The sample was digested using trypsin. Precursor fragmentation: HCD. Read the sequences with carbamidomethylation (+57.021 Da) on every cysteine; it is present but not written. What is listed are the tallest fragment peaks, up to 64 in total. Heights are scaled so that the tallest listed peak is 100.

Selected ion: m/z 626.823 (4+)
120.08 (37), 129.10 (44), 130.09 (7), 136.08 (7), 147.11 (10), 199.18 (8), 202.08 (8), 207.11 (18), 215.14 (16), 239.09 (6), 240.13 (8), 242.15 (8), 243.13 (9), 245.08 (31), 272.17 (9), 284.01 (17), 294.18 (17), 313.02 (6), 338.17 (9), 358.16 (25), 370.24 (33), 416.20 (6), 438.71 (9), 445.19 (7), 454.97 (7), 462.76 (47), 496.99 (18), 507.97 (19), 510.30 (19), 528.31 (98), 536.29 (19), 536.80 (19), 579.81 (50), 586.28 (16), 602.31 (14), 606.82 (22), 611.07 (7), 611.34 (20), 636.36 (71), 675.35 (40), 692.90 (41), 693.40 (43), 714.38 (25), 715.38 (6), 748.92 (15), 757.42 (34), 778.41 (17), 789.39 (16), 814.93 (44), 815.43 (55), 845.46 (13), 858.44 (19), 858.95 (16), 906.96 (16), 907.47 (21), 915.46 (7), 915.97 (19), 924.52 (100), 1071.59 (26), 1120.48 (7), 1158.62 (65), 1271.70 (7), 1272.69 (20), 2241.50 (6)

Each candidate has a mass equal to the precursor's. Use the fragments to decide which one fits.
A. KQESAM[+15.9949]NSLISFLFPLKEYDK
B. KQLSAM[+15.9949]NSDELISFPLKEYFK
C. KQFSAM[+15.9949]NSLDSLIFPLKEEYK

Option B: KQLSAM[+15.9949]NSDELISFPLKEYFK.

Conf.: 99%
Fragment matches: 120.08 is b2-H2O++; 129.10 is y1-H2O; 130.09 is y1-NH3; 136.08 is Imm-Y; 147.11 is y1; 202.08 is internal NS; 215.14 is internal EL-CO; 240.13 is b2-NH3; 242.15 is internal QL; 243.13 is internal EL; 245.08 is internal DE; 294.18 is y2; 338.17 is b6++; 358.16 is internal DEL; 370.24 is b3; 438.71 is b8++; 445.19 is internal SDEL; 462.76 is y7++; 510.30 is b5-H2O; 528.31 is b5; 536.29 is y8++; 536.80 is y8++ M+1; 579.81 is y9++; 586.28 is y4; 636.36 is y10++; 675.35 is b6; 692.90 is y11++; 693.40 is y11++ M+1; 714.38 is y5; 757.42 is y12++; 778.41 is internal PLKEYF; 789.39 is b7; 814.93 is y13++; 815.43 is y13++ M+1; 858.44 is y14++; 906.96 is y15-NH3++; 915.46 is y15++; 924.52 is y7; 1071.59 is y8; 1120.48 is b10; 1158.62 is y9; 1271.70 is y10